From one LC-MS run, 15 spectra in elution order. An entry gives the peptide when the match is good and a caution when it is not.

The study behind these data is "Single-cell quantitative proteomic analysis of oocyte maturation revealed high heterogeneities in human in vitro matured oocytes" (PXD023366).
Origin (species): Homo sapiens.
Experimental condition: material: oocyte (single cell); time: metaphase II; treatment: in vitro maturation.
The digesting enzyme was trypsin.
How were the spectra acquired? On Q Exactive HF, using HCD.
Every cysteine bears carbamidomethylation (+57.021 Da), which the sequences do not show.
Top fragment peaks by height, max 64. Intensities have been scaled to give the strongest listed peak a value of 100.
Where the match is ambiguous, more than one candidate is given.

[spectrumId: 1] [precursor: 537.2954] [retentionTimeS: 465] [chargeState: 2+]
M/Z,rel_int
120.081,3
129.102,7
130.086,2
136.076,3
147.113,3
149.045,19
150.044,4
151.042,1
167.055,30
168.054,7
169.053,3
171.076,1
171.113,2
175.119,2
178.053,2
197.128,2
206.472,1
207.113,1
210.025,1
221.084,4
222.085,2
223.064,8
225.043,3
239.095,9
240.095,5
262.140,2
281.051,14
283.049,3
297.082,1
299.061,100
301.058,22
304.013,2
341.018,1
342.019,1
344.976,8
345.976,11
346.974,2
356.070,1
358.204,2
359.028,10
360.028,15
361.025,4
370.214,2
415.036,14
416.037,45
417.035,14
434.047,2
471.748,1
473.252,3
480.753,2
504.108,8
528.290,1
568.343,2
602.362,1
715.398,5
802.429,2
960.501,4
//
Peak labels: 129.102 y1-H2O; 130.086 y1-NH3; 147.113 y1; 171.113 b2; 262.140 y2; 358.204 y6++; 471.748 y9-H2O++; 480.753 y9++; 528.290 parent-H2O++; 715.398 y6; 802.429 y7; 960.501 y9
Best candidate: IGTSPVKEDK (0.90)
Modified residues: none; Chemical formula: C46H80N12O17; Calculated mass: 1072.5764 Da; Order taken from the database: P5-E8

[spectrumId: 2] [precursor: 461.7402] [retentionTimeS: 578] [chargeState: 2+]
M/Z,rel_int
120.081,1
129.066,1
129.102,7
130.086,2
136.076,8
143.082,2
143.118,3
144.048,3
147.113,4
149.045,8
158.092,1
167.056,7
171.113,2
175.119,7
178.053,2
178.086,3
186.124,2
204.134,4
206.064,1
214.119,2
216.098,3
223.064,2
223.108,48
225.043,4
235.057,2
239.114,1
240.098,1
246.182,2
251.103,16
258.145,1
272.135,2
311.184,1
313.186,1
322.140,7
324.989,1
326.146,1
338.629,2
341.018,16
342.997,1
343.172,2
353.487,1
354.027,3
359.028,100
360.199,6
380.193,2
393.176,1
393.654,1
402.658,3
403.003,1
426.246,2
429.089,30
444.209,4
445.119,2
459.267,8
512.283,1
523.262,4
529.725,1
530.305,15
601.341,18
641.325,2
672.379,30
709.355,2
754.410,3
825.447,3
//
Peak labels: 136.076 imm(Y); 158.092 y1-NH3; 175.119 y1; 214.119 int AAA; 223.108 a2; 251.103 b2; 272.135 y2-NH3; 313.186 int AAAV; 322.140 b3; 343.172 y3-NH3; 360.199 y3; 393.176 b4; 459.267 y4; 530.305 y5; 601.341 y6; 672.379 y7
Best candidate: SYAAAVANR (0.99)
Modified residues: none; Chemical formula: C39H63N13O13; Calculated mass: 921.4668 Da; Order taken from the database: S1-Y2, A7-N8

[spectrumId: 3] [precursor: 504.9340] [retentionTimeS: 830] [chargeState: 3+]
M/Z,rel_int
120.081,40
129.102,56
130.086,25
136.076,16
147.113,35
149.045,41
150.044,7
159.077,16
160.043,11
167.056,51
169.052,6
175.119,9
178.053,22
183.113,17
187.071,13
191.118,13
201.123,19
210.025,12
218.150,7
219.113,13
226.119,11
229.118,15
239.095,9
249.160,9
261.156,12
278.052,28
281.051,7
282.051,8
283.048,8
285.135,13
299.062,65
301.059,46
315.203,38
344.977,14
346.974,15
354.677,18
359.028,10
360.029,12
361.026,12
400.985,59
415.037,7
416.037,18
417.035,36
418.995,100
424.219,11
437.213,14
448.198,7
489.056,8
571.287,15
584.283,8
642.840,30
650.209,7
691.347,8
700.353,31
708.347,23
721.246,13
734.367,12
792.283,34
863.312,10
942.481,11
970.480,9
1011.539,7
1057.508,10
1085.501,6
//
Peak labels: 129.102 y1-H2O; 130.086 y1-NH3; 147.113 y1; 201.123 a2; 218.150 y2; 229.118 b2; 315.203 y3; 642.840 y12++; 691.347 y13-H2O++; 700.353 y13++; 1011.539 y9
Best candidate: LDSSVPRPSCVPAK (0.90)
Modified residues: only the fixed ones; Chemical formula: C64H109N19O21S; Calculated mass: 1511.7766 Da; Order taken from the database: S3-V5, P6-V11
Likely also present: DAIHFYNK [z=2] - 187.071 b2; 261.156 y2; 424.219 y3; 437.213 b4; 571.287 y4; 584.283 b5; 708.347 y5

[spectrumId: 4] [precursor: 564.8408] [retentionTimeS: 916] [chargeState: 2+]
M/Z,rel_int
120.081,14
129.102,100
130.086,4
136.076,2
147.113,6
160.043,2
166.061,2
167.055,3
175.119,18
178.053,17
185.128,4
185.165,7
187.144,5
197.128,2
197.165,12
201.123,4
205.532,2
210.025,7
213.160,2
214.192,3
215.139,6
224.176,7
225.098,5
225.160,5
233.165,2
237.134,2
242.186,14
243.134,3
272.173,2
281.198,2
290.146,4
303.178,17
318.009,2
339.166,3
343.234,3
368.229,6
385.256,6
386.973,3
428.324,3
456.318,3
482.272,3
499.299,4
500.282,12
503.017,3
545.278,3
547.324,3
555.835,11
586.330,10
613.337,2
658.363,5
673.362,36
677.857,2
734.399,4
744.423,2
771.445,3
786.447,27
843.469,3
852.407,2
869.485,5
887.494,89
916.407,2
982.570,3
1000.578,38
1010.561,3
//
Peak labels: 175.119 y1; 187.144 int LT-CO; 197.128 int LT-H2O; 201.123 int LS; 214.192 a2; 215.139 int LT; 224.176 b2-H2O; 225.160 b2-NH3; 242.186 b2; 343.234 b3; 368.229 y3-NH3; 385.256 y3; 428.324 a4; 456.318 b4; 482.272 y4-NH3; 499.299 y4; 555.835 parent-H2O++; 586.330 y5; 673.362 y6; 744.423 b7; 786.447 y7; 869.485 y8-H2O; 887.494 y8; 982.570 y9-H2O; 1000.578 y9
Best candidate: KLTLSSNPLR (0.99)
Modified residues: none; Chemical formula: C49H89N15O15; Calculated mass: 1127.6663 Da; Order taken from the database: P8-L9

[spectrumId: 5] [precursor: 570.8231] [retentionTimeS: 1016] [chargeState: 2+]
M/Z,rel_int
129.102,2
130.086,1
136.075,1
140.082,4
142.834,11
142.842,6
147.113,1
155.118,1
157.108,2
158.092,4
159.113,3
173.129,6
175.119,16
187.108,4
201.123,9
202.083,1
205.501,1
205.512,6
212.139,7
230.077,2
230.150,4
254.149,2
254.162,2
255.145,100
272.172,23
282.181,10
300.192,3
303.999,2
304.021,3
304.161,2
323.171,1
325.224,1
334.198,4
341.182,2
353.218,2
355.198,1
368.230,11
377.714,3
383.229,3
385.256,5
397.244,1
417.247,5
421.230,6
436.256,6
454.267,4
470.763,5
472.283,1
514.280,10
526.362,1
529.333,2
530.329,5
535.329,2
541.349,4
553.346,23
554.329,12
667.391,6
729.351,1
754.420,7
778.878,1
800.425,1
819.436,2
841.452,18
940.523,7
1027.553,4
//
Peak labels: 157.108 y1-H2O; 158.092 y1-NH3; 173.129 a2; 175.119 y1; 201.123 b2; 282.181 b3-H2O; 300.192 b3; 304.161 y2; 334.198 y5++; 377.714 y6++; 417.247 y3; 421.230 y7++; 470.763 y8++; 514.280 y9++; 530.329 y4; 667.391 y5; 754.420 y6; 841.452 y7; 940.523 y8; 1027.553 y9
Best candidate: LSVSSHILER (0.99)
Modified residues: none; Chemical formula: C49H85N15O16; Calculated mass: 1139.6299 Da; Order taken from the database: none

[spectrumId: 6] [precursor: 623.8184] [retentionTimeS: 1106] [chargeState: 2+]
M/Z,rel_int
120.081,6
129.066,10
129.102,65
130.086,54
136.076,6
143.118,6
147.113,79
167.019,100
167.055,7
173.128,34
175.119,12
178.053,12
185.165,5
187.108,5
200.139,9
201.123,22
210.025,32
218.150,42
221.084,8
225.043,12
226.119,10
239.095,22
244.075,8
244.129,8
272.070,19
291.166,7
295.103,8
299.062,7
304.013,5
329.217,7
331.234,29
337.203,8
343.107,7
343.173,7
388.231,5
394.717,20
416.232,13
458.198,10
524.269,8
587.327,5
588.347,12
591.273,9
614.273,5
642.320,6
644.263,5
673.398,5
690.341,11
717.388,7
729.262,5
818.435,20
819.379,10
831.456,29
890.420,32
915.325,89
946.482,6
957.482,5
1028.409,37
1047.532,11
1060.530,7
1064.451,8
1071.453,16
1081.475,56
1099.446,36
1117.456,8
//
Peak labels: 175.119 y1; 187.108 b2; 226.119 b3-H2O; 244.129 b3; 591.273 y5; 690.341 y6; 819.379 y7; 890.420 y8; 1060.530 y10
Best candidate: VSGIAEVEETGR (0.90)
Modified residues: none; Chemical formula: C51H87N15O21; Calculated mass: 1245.6201 Da; Order taken from the database: V1-S2, E8-G11

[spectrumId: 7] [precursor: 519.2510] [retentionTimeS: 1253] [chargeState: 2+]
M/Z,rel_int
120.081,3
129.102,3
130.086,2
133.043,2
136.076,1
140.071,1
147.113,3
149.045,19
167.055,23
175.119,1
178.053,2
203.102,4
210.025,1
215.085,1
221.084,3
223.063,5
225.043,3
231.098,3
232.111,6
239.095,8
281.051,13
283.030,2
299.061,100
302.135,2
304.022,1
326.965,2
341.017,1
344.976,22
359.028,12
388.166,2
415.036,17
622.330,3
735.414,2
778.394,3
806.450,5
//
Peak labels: 129.102 y1-H2O; 130.086 y1-NH3; 133.043 a1; 147.113 y1; 232.111 a2; 778.394 y6
Best candidate: CVCNLMIK (0.90)
Modified residues: only the fixed ones; Chemical formula: C42H76N12O12S3; Calculated mass: 1036.4868 Da; Order taken from the database: C1-V2, C3-I7

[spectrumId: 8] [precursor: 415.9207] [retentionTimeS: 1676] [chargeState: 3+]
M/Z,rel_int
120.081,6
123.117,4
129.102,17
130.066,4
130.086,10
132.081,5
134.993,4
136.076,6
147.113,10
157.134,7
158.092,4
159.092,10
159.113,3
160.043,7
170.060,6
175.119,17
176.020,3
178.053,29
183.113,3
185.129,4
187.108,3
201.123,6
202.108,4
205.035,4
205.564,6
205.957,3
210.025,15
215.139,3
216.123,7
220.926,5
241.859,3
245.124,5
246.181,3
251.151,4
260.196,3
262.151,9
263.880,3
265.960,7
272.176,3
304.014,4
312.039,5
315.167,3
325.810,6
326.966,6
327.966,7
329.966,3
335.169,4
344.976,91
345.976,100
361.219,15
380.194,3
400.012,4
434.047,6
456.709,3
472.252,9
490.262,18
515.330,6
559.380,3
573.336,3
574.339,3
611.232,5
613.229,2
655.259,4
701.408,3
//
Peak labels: 129.102 y1-H2O; 130.086 y1-NH3; 147.113 y1; 159.092 imm(W); 260.196 y2; 272.176 a2; 559.380 y5
Best candidate: WLHHLSVLLK (0.90)
Modified residues: none; Chemical formula: C61H96N16O12; Calculated mass: 1244.7394 Da; Order taken from the database: W1-L5, S6-L8

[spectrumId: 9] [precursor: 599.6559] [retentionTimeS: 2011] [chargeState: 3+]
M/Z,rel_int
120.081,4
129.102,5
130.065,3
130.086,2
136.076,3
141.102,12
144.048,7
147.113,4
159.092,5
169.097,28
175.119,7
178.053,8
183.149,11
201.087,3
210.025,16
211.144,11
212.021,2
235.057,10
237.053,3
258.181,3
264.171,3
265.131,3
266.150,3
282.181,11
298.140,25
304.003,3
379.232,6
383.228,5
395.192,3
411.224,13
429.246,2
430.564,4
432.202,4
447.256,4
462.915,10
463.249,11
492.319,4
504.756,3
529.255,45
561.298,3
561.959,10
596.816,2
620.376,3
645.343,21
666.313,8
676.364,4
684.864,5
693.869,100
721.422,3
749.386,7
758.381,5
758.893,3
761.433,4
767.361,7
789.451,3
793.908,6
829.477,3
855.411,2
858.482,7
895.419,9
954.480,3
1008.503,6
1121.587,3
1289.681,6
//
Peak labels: 141.102 int PA-CO; 169.097 int PA; 175.119 y1; 183.149 a2; 201.087 int AE; 211.144 b2; 264.171 b3-H2O; 265.131 y4++; 266.150 int PPA; 282.181 b3; 298.140 int PAE; 379.232 int PPAL; 383.228 a4; 395.192 int PAEP; 411.224 b4; 432.202 y3; 492.319 int PPALL; 504.756 y8++; 529.255 y4; 561.298 y9++; 561.959 y15+++; 596.816 y10++; 620.376 int PPALLQ; 645.343 y11++; 666.313 y5; 676.364 b7; 684.864 y12-H2O++; 693.869 y12++; 749.386 y13-H2O++; 767.361 y6; 789.451 b8; 793.908 y14++; 895.419 y7; 1008.503 y8; 1121.587 y9; 1289.681 y11
Best candidate: LPAEPPALLQTHPPCR (0.99)
Modified residues: only the fixed ones; Chemical formula: C80H129N23O22S; Calculated mass: 1795.9403 Da; Order taken from the database: P14-C15

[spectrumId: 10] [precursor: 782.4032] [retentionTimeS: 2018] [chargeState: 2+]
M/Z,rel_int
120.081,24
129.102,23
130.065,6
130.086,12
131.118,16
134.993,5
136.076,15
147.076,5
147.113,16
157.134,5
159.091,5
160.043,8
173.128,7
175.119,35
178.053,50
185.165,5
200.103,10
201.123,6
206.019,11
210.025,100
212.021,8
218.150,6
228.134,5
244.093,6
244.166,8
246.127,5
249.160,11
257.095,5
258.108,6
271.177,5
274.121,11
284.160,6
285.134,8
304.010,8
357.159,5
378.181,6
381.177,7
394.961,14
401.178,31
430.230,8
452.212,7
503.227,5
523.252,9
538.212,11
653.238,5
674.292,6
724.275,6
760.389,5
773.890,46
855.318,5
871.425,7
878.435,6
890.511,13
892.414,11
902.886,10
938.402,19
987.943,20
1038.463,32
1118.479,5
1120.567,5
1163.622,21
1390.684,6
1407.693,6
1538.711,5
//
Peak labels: 136.076 imm(Y); 175.119 y1; 271.177 y2-NH3; 401.178 b3; 503.227 b8++; 674.292 b5; 773.890 parent-NH3++; 890.511 y8; 1163.622 y10; 1407.693 y12
Best candidate: REDCLPYAATVLR (0.90)
Modified residues: only the fixed ones; Chemical formula: C67H110N20O21S; Calculated mass: 1562.7875 Da; Order taken from the database: E2-D3, C4-L5, P6-A8, A9-L12

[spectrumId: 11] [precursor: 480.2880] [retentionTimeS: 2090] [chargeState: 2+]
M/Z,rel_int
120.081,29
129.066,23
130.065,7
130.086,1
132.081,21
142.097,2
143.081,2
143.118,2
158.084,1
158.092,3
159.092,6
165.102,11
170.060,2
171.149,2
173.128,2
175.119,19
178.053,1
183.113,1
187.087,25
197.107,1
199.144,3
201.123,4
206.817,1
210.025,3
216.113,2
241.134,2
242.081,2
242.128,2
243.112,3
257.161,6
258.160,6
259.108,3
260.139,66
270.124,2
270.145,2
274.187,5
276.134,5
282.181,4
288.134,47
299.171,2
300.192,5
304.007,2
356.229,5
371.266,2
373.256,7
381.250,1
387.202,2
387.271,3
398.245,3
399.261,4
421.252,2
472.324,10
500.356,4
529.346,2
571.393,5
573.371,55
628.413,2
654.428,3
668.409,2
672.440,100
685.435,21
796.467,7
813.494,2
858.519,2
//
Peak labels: 158.092 y1-NH3; 159.092 imm(W); 171.149 int VV-CO; 173.128 int VT-CO; 175.119 y1; 183.113 int VT-H2O; 199.144 int VV; 201.123 int VT; 257.161 y2-NH3; 260.139 a2; 270.124 b2-H2O; 274.187 y2; 282.181 int VTV-H2O; 288.134 b2; 300.192 int VTV; 356.229 y3-NH3; 373.256 y3; 387.202 b3; 399.261 int VTVV; 421.252 y7-NH3++; 472.324 y4; 573.371 y5; 654.428 y6-H2O; 672.440 y6; 858.519 y7
Best candidate: TWVTVVVR (0.99)
Modified residues: none; Chemical formula: C45H74N12O11; Calculated mass: 958.5600 Da; Order taken from the database: none
Likely also present: FQNALLVR [z=2] - 276.134 b2; 387.271 y3; 500.356 y4; 571.393 y5; 685.435 y6; 813.494 y7

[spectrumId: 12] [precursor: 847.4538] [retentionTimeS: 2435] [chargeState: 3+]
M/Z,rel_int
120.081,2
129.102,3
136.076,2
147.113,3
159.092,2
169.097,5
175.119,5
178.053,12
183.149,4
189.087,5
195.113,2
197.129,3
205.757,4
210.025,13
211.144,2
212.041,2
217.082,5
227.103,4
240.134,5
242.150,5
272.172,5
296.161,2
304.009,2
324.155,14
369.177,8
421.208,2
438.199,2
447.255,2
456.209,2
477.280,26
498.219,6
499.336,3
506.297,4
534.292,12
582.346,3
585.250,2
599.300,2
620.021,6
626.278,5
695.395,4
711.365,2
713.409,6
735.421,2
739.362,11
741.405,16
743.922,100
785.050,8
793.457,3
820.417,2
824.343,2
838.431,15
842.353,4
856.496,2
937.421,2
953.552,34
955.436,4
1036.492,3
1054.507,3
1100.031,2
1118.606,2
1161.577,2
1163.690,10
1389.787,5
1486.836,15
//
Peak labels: 169.097 int PA; 175.119 y1; 183.149 int PI-CO; 189.087 a2; 195.113 int PP; 197.129 int VP; 211.144 int PI; 217.082 b2; 227.103 int EP; 240.134 int PAA; 242.150 int GAL; 324.155 int PPE; 369.177 int EPAA; 421.208 int PPEP; 438.199 b5-H2O; 456.209 b5; 477.280 y9++; 498.219 int PAAEE; 499.336 y4; 534.292 int PPEPI; 582.346 y11++; 585.250 b6; 695.395 y13++; 743.922 y14++; 793.457 y15++; 824.343 b9-H2O; 842.353 b9; 856.496 y8; 937.421 b10-H2O; 953.552 y9; 955.436 b10; 1036.492 b11-H2O; 1054.507 b11; 1163.690 y11; 1389.787 y13; 1486.836 y14
Best candidate: SEPAAEEGALVPPEPIPGTAQPVKR (0.99)
Modified residues: none; Chemical formula: C112H182N30O37; Calculated mass: 2539.3282 Da; Order taken from the database: S1-E2, P3-A5, E7-A9, P13-E14, P15-I16, G18-Q21, P22-K24

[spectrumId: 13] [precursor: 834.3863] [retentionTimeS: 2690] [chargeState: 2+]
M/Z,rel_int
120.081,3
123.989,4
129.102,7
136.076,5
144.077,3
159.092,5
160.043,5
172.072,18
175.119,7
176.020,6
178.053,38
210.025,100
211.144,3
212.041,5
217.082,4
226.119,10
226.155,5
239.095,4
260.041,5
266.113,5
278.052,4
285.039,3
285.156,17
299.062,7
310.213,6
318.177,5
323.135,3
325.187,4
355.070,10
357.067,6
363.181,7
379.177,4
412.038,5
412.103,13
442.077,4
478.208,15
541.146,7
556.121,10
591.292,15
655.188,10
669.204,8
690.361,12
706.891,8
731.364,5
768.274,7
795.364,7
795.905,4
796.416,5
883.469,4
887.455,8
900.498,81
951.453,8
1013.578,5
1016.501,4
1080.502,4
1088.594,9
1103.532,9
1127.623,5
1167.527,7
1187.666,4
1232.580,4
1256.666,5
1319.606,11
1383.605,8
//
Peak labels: 144.077 a2; 159.092 imm(W); 172.072 b2; 175.119 y1; 285.156 b3; 363.181 y3; 731.364 y6-CH4SO; 795.364 y6; 887.455 y8-CH4SO; 951.453 y8; 1016.501 y9-CH4SO; 1080.502 y9; 1103.532 y10-CH4SO; 1167.527 y10; 1232.580 y11-CH4SO; 1319.606 y12-CH4SO; 1383.605 y12
Best candidate: NGLSESEGVM[Oxidation]WVGMR (0.75); alternatively NGLSESEGVMWVGM[Oxidation]R (0.15)
The peaks do not settle the modification site.

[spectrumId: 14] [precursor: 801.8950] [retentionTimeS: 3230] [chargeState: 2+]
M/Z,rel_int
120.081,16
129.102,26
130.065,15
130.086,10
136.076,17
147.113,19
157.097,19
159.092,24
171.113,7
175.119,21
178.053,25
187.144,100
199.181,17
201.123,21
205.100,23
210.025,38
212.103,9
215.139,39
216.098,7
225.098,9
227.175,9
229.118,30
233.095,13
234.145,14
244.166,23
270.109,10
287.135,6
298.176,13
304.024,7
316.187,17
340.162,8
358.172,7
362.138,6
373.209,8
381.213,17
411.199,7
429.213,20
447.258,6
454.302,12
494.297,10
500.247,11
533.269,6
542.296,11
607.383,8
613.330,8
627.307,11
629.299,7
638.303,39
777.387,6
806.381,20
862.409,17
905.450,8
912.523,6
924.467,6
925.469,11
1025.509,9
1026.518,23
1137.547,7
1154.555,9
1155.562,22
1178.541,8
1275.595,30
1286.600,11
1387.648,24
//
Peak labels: 175.119 y1; 201.123 a2; 229.118 b2; 270.109 int PGD; 429.213 y4-NH3; 533.269 y5; 629.299 y12-H2O++; 638.303 y12++; 806.381 y7; 905.450 y8; 1178.541 y11; 1275.595 y12
Best candidate: DLVPGDTVCLSVGDR (0.99)
Modified residues: only the fixed ones; Chemical formula: C66H111N19O25S; Calculated mass: 1601.7719 Da; Order taken from the database: D1-L2, G5-T7, C9-L10, S11-D14
Likely also present: TITMETSDDLLFSK [z=2] - 147.113 y1; 215.139 b2; 234.145 y2; 316.187 b3; 381.213 y3; 494.297 y4; 607.383 y5; 924.467 y8; 1025.509 y9; 1154.555 y10

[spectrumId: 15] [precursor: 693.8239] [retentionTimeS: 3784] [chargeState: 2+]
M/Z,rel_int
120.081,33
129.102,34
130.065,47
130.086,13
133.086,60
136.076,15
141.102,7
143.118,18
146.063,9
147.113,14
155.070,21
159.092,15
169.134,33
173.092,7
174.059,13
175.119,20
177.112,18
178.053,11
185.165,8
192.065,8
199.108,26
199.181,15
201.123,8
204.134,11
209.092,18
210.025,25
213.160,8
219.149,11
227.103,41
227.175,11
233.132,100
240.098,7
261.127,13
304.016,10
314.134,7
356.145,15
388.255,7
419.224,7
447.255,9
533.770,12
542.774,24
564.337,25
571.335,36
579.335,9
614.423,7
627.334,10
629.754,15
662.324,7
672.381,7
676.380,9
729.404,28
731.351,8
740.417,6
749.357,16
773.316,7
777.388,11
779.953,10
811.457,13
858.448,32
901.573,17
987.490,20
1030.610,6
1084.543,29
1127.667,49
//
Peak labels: 146.063 a1; 159.092 imm(W); 174.059 b1; 175.119 y1; 356.145 int EPE; 533.770 y9-H2O++; 542.774 y9++; 571.335 y4; 672.381 y5; 729.404 y6; 858.448 y7; 987.490 y8; 1084.543 y9
Best candidate: [Acetyl]-MEPEEGTPLWR (0.99)
Modified residues: acetylation on the N-terminus; Chemical formula: C61H91N15O20S; Calculated mass: 1385.6286 Da; Order taken from the database: P8-W10
Likely also present: M[Oxidation]LPESSLLIALGK [z=2] - 147.113 y1; 204.134 y2; 261.127 b2; 388.255 y4; 614.423 y6; 901.573 y9; 1030.610 y10; 1127.667 y11